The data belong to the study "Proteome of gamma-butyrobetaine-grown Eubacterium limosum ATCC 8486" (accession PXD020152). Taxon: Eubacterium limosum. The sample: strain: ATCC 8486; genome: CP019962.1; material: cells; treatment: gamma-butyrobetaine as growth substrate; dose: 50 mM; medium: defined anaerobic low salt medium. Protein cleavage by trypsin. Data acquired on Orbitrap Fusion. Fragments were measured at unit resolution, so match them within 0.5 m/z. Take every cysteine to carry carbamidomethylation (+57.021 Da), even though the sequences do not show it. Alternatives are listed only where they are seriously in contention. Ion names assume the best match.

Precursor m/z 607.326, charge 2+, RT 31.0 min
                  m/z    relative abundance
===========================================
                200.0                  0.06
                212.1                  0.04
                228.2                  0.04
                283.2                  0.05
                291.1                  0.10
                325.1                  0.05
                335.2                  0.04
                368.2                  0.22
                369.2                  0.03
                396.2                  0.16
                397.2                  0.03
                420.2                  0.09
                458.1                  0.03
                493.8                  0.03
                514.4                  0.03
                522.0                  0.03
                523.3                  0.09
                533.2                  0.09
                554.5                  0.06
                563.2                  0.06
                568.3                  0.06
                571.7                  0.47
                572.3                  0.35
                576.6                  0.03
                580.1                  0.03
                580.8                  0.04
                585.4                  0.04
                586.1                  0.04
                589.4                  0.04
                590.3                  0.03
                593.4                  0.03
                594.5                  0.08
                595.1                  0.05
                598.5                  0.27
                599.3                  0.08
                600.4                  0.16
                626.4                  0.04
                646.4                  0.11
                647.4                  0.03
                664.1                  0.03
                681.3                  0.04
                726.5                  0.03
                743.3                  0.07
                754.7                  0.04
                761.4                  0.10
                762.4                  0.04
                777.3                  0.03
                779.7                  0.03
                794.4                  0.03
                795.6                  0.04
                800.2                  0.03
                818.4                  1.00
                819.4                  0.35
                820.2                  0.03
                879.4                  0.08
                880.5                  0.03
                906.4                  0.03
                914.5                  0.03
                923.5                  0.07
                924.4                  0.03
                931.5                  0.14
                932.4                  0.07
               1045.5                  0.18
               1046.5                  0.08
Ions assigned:
291.1  y(3)+ +SGK
420.2  y(4)+ +E
533.2  y(5)+ +L
646.4  y(6)+ +L
761.4  y(7)+ +D
818.4  y(8)+ +G
931.5  y(9)+ +I
1045.5  y(10)+ +N
523.3  y(10)++
571.7  y(11)++ +P
283.2  b(3)+ +APN
396.2  b(4)+ +I
568.3  b(6)+ +GD
681.3  b(7)+ +L
794.4  b(8)+ +L
923.5  b(9)+ +E
743.3  y(7)-H2O+
914.5  y(9)-NH3+
777.3  b(8)-NH3+
906.4  b(9)-NH3+
368.2  a(4)+
598.5  p-H2O++
397.2  b(4)+ isotope
647.4  y(6)+ isotope
762.4  y(7)+ isotope
819.4  y(8)+ isotope
924.4  b(9)+ isotope
932.4  y(9)+ isotope
1046.5  y(10)+ isotope
Best match: APNIGDLLESGK (very strong)
Molecular formula: C52H88N14O19; Theoretical neutral mass: 1212.6350 Da; Explained intensity: 69%; Backbone bonds with an ion: 9 of 11; Source protein: Carbamoyl phosphate synthase large chain (carB, A0AAC9QTF9); Position in protein: 994-1005; Stretches of unproven order: S10-K12